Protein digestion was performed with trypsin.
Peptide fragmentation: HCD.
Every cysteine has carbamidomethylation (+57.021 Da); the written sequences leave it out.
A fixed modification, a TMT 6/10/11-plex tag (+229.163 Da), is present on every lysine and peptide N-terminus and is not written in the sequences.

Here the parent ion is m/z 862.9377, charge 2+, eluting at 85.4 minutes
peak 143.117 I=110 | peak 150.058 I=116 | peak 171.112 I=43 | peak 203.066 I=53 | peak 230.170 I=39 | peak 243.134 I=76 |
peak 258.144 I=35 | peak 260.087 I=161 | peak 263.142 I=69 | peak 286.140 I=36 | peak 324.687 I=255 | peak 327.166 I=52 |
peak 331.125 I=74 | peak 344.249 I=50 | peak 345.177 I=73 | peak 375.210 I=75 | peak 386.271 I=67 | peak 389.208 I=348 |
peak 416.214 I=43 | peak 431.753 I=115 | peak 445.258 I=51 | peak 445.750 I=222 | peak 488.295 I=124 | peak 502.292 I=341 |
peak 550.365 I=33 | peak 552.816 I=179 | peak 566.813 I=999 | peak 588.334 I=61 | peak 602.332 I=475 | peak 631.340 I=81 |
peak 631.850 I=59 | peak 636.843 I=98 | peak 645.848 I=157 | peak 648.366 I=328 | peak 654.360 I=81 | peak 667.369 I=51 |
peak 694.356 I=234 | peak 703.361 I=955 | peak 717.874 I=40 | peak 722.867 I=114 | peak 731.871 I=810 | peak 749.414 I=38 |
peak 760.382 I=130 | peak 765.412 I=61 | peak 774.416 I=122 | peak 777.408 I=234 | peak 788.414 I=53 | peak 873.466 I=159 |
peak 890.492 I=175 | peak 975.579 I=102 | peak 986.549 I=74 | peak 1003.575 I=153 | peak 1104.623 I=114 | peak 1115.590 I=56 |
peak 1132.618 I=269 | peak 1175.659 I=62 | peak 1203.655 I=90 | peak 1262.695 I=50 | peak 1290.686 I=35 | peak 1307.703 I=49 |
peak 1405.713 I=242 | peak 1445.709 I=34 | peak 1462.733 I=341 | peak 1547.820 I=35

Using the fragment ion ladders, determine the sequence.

The precursor at m/z 862.9377 with charge 2+ has a neutral mass of 1723.861 Da.

b series, read from the N-terminus, beginning at a proton (1.007):
b1 386.271: +385.264 = R with the terminal +229.16
b3 648.366: +262.095 = a mass that would fit D + F, or M + M
b4 777.408: +129.042 = E
b5 890.492: +113.084 = L/I
b6 1003.575: +113.083 = L/I
b7 1132.618: +129.043 = E
b8 1203.655: +71.037 = A
b9 1290.686: +87.031 = S
b10 1405.713: +115.027 = D
b11 1462.733: +57.020 = G
Gap from the last b ion to MH+ - H2O: 244.12 = a mass that would fit F + P, or L/I + M

What the steps support is R[262.095 Da]ELLEASDG[244.12 Da]; they leave the rest open. L = Leu or Ile.

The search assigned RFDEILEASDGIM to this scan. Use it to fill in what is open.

FD accounts for the 262.095 gap (calc. 262.095).
IM accounts for the 244.12 gap (calc. 244.125).
Peptide mass: 1723.865 Da (calculated).

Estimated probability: 99%
Explained peaks:
  143.117 internal GI-CO
  150.058 y1
  171.112 internal GI
  203.066 internal SD
  230.170 cleaved tag
  243.134 internal EI
  260.087 internal SDG
  263.142 y2
  286.140 internal DGI
  331.125 internal ASDG
  386.271 b1
  502.292 b6^2+
  566.813 b7^2+
  602.332 b8^2+
  631.340 b3-NH3
  636.843 b9-H2O^2+
  645.848 b9^2+
  648.366 b3
  694.356 b10-H2O^2+
  703.361 b10^2+
  722.867 b11-H2O^2+
  731.871 b11^2+
  749.414 a4
  760.382 b4-NH3
  777.408 b4
  788.414 b12^2+
  873.466 b5-NH3
  890.492 b5
  975.579 a6
  986.549 b6-NH3
  1003.575 b6
  1104.623 a7
  1115.590 b7-NH3
  1132.618 b7
  1175.659 a8
  1203.655 b8
  1262.695 a9
  1290.686 b9
  1405.713 b10
  1445.709 b11-NH3
  1462.733 b11